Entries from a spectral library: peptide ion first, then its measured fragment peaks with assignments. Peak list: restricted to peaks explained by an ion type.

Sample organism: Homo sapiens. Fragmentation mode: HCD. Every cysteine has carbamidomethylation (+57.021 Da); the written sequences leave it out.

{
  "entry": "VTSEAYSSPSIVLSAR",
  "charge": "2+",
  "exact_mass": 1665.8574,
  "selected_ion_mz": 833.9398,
  "m_z": [102.056,136.076,158.093,173.129,175.119,183.114,201.124,270.110,270.146,288.119,298.176,300.118,318.131,333.192,389.166,446.270,470.229,545.342,842.512,929.546,1016.576,1179.641,1250.678,1466.750],
  "RelativeIntensity": [77,545,92,312,641,202,327,83,238,377,83,117,103,181,247,115,79,119,887,553,1000,819,300,120],
  "ion": ["Imm-E","Imm-Y","y1-NH3","a2","y1","b2-H2O","b2","internal SEA-H2O","b3-H2O","internal SEA","internal PSI","internal TSE-H2O","internal TSE","y3","internal TSEA","y4","b5-H2O","y5","y8","y9","y10","y11","y12","y14"]
}
How sure: firm

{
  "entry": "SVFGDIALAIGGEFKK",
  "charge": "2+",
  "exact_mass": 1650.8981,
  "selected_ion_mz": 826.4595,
  "m_z": [120.081,129.102,147.113,159.113,187.108,275.207,276.171,320.123,334.177,357.176,405.213,422.277,433.206,488.213,506.224,601.300,608.342,659.875,665.359,672.335,690.344,733.408,778.442,785.423,817.462,849.479,962.565,1033.603,1146.688,1230.638,1261.710,1318.729,1465.811],
  "RelativeIntensity": [311,139,99,469,303,56,46,559,112,91,126,87,44,154,235,96,113,55,609,141,92,377,425,49,39,711,578,1000,285,87,155,396,298],
  "ion": ["Imm-F","y1-H2O","y1","a2","b2","y2","internal FK","internal FGD","b3","internal GDIA","internal EFK","y3","internal FGDI","b5-H2O","b5","b6-H2O","y5","y13²⁺","y6","b7-H2O","b7","y14²⁺","y7","b8-H2O","p-H2O²⁺","y8","y9","y10","y11","b13","y12","y13","y14"]
}
How sure: firm